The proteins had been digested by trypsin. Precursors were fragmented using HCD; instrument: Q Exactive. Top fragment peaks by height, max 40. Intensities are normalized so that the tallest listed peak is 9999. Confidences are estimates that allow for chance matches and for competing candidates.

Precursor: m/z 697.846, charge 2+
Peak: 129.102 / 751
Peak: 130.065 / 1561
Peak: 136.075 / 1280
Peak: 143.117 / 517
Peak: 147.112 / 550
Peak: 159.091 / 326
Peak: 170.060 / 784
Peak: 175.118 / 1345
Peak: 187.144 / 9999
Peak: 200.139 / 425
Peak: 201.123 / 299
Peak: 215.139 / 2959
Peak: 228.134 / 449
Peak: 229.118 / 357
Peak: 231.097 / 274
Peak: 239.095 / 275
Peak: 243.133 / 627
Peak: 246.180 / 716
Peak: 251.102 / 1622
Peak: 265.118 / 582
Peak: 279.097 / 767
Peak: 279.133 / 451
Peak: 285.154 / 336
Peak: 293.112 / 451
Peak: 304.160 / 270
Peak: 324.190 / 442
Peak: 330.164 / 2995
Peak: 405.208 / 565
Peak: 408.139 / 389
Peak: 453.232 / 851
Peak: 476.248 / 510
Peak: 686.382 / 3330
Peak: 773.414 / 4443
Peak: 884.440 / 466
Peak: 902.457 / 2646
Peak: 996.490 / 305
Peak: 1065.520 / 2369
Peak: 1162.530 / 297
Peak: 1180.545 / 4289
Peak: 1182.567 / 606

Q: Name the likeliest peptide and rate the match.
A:
1. TLDYESPLATER | 99%

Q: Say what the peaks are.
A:
* 136.075 = Y immonium
* 175.118 = y1
* 187.144 = a2
* 201.123 = LD-CO internal
* 215.139 = b2
* 229.118 = LD internal
* 231.097 = TE internal
* 251.102 = DY-CO internal
* 265.118 = YE-CO internal
* 279.097 = DY internal
* 293.112 = YE internal
* 304.160 = y2
* 330.164 = b3
* 405.208 = y3
* 408.139 = DYE internal
* 476.248 = y4
* 686.382 = y6
* 773.414 = y7
* 884.440 = y8-H2O
* 902.457 = y8
* 1065.520 = y9
* 1162.530 = y10-H2O
* 1180.545 = y10

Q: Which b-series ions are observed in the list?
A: b2 and b3.